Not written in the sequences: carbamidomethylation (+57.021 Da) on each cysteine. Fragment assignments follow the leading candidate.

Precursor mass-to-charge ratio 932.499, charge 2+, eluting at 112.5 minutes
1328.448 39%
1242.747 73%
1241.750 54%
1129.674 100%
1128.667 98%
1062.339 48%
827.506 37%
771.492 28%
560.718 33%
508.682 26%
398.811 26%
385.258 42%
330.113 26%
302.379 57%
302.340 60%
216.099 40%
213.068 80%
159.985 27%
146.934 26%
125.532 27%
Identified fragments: y(3) +LPR at 385.26, y(7) at 827.51, y(10) +STL at 1128.67, y(11) +L at 1241.75, b(3)-18 at 330.11, y(10) 13C at 1129.67, y(11) 13C at 1242.75
Putative peptide: EMSQFLSTLTEIVLPR (strong)
Modified residues: none; Molecular formula: C83H138N20O26S; Calculated mass: 1862.9812 Da; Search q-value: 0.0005; Organism: Saccharomyces cerevisiae; Neutral mass: 1862.983 Da

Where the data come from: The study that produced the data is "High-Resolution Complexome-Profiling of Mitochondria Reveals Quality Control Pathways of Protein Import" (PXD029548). The sample was obtained from Saccharomyces cerevisiae. Complexome profiling of yeast mitochondria: digitonin-solubilised mitochondrial protein assemblies were separated by blue native gel electrophoresis, the gel lane was cryo-sliced into 0.3 mm slices and each slice was analysed by quantitative LC-MS to build abundance-mass profiles for the mitochondrial proteome. The profiles were used to find assemblies and quality-control factors at the protein import gate. Recorded for this sample: material: isolated mitochondria; extract: digitonin-solubilised protein complexes, blue native gel slice; fraction: gel slice 113. Peptides were produced with trypsin as the protease. The measurements were made on Orbitrap Exploris 480.